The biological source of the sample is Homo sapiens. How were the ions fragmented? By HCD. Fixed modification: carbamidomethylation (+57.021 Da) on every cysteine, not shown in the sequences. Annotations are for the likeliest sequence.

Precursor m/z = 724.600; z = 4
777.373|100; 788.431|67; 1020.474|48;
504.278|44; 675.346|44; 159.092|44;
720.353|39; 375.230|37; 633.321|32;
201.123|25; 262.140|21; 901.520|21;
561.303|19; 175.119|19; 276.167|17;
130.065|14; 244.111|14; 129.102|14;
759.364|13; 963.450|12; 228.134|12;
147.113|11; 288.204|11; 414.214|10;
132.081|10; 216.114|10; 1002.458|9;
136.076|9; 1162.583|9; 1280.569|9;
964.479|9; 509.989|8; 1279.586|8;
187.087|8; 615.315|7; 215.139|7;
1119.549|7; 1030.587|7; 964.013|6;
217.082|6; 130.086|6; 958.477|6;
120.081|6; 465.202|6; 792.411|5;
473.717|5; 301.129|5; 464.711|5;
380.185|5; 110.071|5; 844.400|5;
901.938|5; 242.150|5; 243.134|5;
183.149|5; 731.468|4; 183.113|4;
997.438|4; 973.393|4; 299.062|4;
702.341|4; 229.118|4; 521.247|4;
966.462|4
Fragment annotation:
159.092,immonium W
175.119,y1
183.113,VT-H2O internal
201.123,VT internal
216.114,GW-CO internal
217.082,SE internal
228.134,GGL internal
229.118,EV internal
242.150,a3
244.111,GW internal
276.167,y2
301.129,GWG internal
380.185,y7-H2O++
414.214,AVGW internal
473.717,y8-NH3++
504.278,y4
615.315,y5-H2O
633.321,y5
702.341,y6-H2O
720.353,y6
759.364,y7-H2O
777.373,y7
958.477,b20-NH3++
963.450,y8
1002.458,y9-H2O
1020.474,y9
1119.549,y10
Interpretation: TAPVPEGPTSPRGGLQCAVGWGSEEVTR, 0.90
Mods: only the fixed ones
Elemental formula: C123H195N37O42S
Theoretical neutral mass: 2894.3981 Da
Intensity explained: 54%
Bonds covered: 9 of 27
Source protein: Rho GTPase-activating protein 22 (ARHGAP22, Q7Z5H3)
Protein's organism: Homo sapiens
Observed mass: 2894.371 Da